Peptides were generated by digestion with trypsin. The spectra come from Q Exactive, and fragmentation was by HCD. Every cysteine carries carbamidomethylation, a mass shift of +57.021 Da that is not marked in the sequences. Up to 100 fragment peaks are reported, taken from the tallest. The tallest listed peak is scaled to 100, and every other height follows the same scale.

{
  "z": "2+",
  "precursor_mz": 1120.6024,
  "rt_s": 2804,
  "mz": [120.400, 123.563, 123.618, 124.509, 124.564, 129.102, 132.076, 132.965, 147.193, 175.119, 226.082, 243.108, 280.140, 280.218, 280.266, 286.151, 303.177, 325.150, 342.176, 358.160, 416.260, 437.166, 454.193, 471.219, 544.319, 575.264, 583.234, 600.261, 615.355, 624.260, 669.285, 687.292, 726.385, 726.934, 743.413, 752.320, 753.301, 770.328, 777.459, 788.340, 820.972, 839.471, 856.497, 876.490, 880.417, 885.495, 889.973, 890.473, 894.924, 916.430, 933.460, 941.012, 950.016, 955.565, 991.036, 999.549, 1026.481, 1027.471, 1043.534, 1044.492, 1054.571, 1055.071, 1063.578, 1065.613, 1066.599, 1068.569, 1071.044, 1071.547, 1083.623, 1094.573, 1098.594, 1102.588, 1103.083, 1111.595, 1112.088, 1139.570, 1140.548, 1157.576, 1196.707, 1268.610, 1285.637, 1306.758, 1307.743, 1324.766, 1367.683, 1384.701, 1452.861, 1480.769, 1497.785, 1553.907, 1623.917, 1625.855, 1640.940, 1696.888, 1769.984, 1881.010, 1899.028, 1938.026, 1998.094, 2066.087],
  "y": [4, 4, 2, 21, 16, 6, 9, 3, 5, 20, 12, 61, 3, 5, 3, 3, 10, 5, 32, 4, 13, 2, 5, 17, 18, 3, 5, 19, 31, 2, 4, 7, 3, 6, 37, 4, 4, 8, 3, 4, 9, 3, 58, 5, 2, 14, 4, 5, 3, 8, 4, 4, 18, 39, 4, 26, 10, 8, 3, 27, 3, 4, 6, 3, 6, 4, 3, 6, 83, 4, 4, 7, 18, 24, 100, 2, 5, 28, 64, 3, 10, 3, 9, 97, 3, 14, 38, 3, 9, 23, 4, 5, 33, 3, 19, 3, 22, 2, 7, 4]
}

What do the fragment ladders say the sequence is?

Precursor (2+) at m/z 1120.6024: neutral mass 2239.190 Da.

Series: y; read from: C-terminus; start: water plus a proton (19.018):
y1 175.119: +156.101 = R
y2 303.177: +128.058 = Q
y3 416.260: +113.083 = L/I
y4 544.319: +128.059 = Q
y5 615.355: +71.036 = A
y6 743.413: +128.058 = Q
y7 856.497: +113.084 = L/I
y8 955.565: +99.068 = V
y9 1083.623: +128.058 = Q
y10 1196.707: +113.084 = L/I
y11 1324.766: +128.059 = Q
y12 1452.861: +128.095 = K
y13 1553.907: +101.046 = T
y14 1640.940: +87.033 = S
y15 1769.984: +129.044 = E
y16 1899.028: +129.044 = E
y17 1998.094: +99.066 = V
MH+ - last y ion: 242.10 = a gap that may be N + Q (this step gives no order)

Starting from a proton (1.007), the b series reads from the N-terminus:
b2 243.108: +242.101 = a gap that may be N + Q (this step gives no order)
b3 342.176: +99.068 = V
b4 471.219: +129.043 = E
b5 600.261: +129.042 = E
b6 687.292: +87.031 = S
b7 788.340: +101.048 = T
b8 916.430: +128.090 = K
b9 1044.492: +128.062 = Q
b10 1157.576: +113.084 = L/I
b11 1285.637: +128.061 = Q
b12 1384.701: +99.064 = V
b13 1497.785: +113.084 = L/I
b14 1625.855: +128.070 = Q
b15 1696.888: +71.033 = A
b17 1938.026: +241.138 = a gap that may be L/I + Q (this step gives no order)
b18 2066.087: +128.061 = Q
From the final b ion to the whole peptide (MH+ minus water): 156.10 = R

From these steps alone: {242.101}VEESTKQLQVLQAQLQR. L = Leu or Ile.

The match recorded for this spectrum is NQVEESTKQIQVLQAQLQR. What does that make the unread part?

242.101 = NQ (calculated 242.102)
Total: 2239.192 Da calculated, 2239.190 Da from the precursor.

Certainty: almost certain, 99%
Assigned peaks: 175.12 y1, 226.08 b2-NH3, 243.11 b2, 286.15 y2-NH3, 303.18 y2, 325.15 b3-NH3, 342.18 b3, 358.16 int(VEE), 416.26 y3, 454.19 b4-NH3, 471.22 b4, 544.32 y4, 583.23 b5-NH3, 600.26 b5, 615.36 y5, 669.29 b6-H2O, 687.29 b6, 726.39 y6-NH3, 726.93 y12++, 743.41 y6, 770.33 b7-H2O, 777.46 y13++, 788.34 b7, 820.97 y14++, 839.47 y7-NH3, 856.50 y7, 876.49 y15-H2O++, 885.50 y15++, 916.43 b8, 941.01 y16-H2O++, 950.02 y16++, 955.57 y8, 991.04 y17-NH3++, 999.55 y17++, 1026.48 b9-H2O, 1027.47 b9-NH3, 1044.49 b9, 1054.57 y18-H2O++, 1055.07 y18-NH3++, 1063.58 y18++, 1066.60 y9-NH3, 1083.62 y9, 1111.60 precursor-H2O++, 1112.09 precursor-NH3++, 1139.57 b10-H2O, 1140.55 b10-NH3, 1157.58 b10, 1196.71 y10, 1268.61 b11-NH3, 1285.64 b11, 1307.74 y11-NH3, 1324.77 y11, 1367.68 b12-NH3, 1384.70 b12, 1452.86 y12, 1480.77 b13-NH3, 1497.79 b13, 1553.91 y13, 1623.92 y14-NH3, 1625.86 b14, 1640.94 y14, 1696.89 b15, 1769.98 y15, 1881.01 y16-H2O, 1899.03 y16, 1938.03 b17, 1998.09 y17, 2066.09 b18